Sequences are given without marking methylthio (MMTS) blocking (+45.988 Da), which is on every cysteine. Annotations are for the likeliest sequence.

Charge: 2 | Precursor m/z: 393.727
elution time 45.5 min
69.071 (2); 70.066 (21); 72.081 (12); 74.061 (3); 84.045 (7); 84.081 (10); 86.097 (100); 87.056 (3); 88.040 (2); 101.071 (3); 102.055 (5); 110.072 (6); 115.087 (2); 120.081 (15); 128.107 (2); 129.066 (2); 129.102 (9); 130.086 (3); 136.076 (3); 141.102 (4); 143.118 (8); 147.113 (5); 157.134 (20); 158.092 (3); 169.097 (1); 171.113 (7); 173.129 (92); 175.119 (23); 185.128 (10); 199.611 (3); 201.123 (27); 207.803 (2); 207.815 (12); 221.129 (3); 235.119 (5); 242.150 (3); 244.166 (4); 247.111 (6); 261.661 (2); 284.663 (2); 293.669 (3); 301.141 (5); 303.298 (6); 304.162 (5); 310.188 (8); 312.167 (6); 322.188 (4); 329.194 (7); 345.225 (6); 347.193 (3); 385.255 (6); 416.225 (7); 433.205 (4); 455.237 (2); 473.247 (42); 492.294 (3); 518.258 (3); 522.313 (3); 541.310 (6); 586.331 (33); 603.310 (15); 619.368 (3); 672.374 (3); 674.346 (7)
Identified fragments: y1 at 175.119 | y3 at 329.194 | y4 at 416.225 | y5 at 473.247 | y6 at 586.331 | y6++ at 293.669 | b2 at 201.123 | y1-NH3 at 158.092 | y3-NH3 at 312.167 | y4-H2O++ at 199.611 | y5-H2O at 455.237 | y6-H2O++ at 284.663 | a2 at 173.129 | internal IG-CO at 143.118 | internal IG at 171.113 | immonium P at 70.066 | immonium L/I at 86.097
Likeliest peptide: SIIGSPGR - confident, 98%
Modified residues: none; Intensity explained: 60%; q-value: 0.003; Species: Mus musculus; Neutral mass: 785.439 Da; Residues the ladder does not order: S1-I2, P6-G7

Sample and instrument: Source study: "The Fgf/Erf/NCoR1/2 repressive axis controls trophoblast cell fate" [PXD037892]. Derived from Mus musculus. Conditions of this sample: strain: TSGFP trophoblast stem cell line; material: trophoblast stem cells; genotype: Tbl1x-3xFlag overexpression; treatment: PD0325901; dose: 3 µM; extract: anti-FLAG co-immunoprecipitation of nuclear extract, on-bead digest; method: Q Exactive HF. enzyme=trypsin. The data were collected using HCD fragmentation.